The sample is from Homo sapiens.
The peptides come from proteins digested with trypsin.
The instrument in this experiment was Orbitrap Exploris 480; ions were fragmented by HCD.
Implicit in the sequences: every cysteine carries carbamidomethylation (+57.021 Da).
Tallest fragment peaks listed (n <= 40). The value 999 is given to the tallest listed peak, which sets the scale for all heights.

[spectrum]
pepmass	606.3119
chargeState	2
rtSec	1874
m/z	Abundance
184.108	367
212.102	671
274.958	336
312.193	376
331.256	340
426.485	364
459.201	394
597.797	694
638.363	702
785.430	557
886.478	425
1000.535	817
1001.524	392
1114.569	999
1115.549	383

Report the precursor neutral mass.
Neutral mass = 2 × (m/z − 1.00728) = 1210.609 Da.

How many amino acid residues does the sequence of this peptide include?
Residue count: 10.

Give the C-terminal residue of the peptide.
Arginine, written R.

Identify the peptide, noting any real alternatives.
1. PNNTFYATKR [0.99]

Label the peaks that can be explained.
a2 = 184.11, b2 = 212.10, precursor-NH3++ = 597.80, y5 = 638.36, y6 = 785.43, y7 = 886.48, y8 = 1000.54, y9 = 1114.57